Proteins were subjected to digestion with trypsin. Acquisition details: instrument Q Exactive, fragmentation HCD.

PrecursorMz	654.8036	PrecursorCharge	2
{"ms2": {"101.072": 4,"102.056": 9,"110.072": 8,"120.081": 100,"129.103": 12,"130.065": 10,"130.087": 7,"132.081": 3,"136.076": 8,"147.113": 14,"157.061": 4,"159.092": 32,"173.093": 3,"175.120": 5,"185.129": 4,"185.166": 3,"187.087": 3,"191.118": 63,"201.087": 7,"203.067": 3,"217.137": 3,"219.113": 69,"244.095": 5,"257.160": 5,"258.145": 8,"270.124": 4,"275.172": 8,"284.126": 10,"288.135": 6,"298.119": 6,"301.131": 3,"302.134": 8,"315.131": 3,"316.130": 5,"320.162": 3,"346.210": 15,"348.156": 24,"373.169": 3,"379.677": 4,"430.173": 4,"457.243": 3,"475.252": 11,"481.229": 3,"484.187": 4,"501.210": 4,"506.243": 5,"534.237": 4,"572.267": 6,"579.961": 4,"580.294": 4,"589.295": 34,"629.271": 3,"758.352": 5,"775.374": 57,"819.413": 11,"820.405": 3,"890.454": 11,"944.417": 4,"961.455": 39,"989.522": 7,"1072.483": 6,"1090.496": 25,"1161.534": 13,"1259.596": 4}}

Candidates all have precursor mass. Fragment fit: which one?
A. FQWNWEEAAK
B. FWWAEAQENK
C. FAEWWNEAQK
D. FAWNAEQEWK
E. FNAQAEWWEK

It's C: FAEWWNEAQK.

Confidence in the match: 0.99
Matched peaks: 101.072 imm(Q), 102.056 imm(E), 120.081 imm(F), 129.103 y1-H2O+, 130.087 y1-NH3+, 147.113 y1+, 159.092 imm(W), 173.093 internal AE-CO, 191.118 a2+, 201.087 internal AE, 219.113 b2+, 244.095 internal NE, 257.160 y2-H2O+, 258.145 y2-NH3+, 275.172 y2+, 288.135 internal EW-CO, 298.119 internal EW-H2O, 301.131 internal WN, 315.131 internal NEA, 316.130 internal EW, 320.162 a3+, 346.210 y3+, 348.156 b3+, 373.169 internal WW, 379.677 y6-NH3++, 430.173 internal WNE, 457.243 y4-H2O+, 475.252 y4+, 481.229 y7++, 501.210 internal WNEA, 506.243 a4+, 534.237 b4+, 572.267 y5-NH3+, 589.295 y5+, 758.352 y6-NH3+, 775.374 y6+, 961.455 y7+, 1072.483 y8-H2O+, 1090.496 y8+, 1161.534 y9+